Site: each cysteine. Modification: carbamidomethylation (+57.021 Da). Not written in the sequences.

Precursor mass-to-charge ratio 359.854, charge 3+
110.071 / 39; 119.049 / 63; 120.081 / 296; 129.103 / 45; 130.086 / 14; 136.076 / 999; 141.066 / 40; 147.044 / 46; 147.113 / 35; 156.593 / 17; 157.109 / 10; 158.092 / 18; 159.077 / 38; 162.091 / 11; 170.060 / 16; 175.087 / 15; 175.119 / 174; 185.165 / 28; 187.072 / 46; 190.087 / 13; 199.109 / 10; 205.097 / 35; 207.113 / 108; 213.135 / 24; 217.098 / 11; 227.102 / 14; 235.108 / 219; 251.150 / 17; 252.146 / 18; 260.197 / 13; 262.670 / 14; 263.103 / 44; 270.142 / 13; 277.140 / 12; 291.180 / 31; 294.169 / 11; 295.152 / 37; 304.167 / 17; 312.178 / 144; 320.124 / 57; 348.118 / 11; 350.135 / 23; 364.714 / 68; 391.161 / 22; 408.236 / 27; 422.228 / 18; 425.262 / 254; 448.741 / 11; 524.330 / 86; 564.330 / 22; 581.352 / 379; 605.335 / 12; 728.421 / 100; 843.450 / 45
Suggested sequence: YADFGVLHR, almost certain, 99%
PTMs: none
Bond coverage: 7 of 8
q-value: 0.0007
Order not shown by the fragments: Y1-A2
Peak annotations:
110.071	imm. H
120.081	imm. F
136.076	imm. Y
156.593	y2(2+)
157.109	y1-H2O
158.092	y1-NH3
159.077	int(AD-CO)
175.119	y1
187.072	int(AD)
205.097	int(FG)
207.113	a2
213.135	y3(2+)
217.098	b2-H2O
235.108	b2
251.150	int(LH)
262.670	y4(2+)
263.103	int(DF)
291.180	y5(2+)
294.169	y2-H2O
295.152	y2-NH3
304.167	int(FGV)
312.178	y2
320.124	int(DFG)
350.135	b3
364.714	y6(2+)
391.161	int(ADFG)
408.236	y3-NH3
422.228	y7(2+)
425.262	y3
448.741	y8-H2O(2+)
524.330	y4
564.330	y5-NH3
581.352	y5
728.421	y6
843.450	y7

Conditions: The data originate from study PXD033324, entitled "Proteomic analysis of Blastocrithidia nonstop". Proteins were cut into peptides with trypsin. Note that the data were acquired on LTQ Orbitrap Elite with HCD fragmentation.